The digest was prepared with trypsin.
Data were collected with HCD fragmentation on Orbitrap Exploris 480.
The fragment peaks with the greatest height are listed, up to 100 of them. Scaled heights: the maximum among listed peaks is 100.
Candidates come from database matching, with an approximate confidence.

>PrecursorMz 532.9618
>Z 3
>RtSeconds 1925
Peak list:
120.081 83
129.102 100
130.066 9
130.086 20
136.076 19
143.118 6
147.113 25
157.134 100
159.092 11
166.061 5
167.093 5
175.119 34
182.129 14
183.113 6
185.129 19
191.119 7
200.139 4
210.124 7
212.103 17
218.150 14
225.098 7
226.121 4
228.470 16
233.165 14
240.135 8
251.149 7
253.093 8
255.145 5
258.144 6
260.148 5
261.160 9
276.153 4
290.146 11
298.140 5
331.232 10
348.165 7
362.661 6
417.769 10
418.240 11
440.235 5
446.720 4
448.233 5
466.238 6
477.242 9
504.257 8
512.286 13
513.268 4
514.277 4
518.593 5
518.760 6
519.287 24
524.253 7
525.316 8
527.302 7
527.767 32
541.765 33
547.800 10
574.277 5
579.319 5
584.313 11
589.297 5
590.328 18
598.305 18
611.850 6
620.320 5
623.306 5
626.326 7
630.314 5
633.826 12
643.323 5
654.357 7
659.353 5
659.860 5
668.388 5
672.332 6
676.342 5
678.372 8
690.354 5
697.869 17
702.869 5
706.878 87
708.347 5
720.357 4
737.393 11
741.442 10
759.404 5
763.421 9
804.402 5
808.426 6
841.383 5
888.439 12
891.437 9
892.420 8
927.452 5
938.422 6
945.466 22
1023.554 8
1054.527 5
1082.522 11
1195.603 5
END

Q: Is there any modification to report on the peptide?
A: No, there is none to report.

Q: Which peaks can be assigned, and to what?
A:
- y1, 147.11
- y2, 218.15
- y3, 331.23
- y5, 525.32
- y6, 654.36
- y12 2+, 678.37
- y13 2+, 706.88
- y14 2+, 763.42
- b2, 185.13
- b12 2+, 633.83
- y1-H2O, 129.10
- y1-NH3, 130.09
- y2-H2O, 200.14
- y13-H2O 2+, 697.87
- a2, 157.13

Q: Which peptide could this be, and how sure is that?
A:
* ALGTERTTLEGHLAK 0.99

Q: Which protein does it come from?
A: Kinesin-like protein KIFC1 (KIFC1, Q9BW19), residues 180 to 194.

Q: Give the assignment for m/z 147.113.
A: What appears at m/z 147.113 is y1, namely the last residue (K), charge 1+.

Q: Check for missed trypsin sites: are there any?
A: 1 missed: after R6.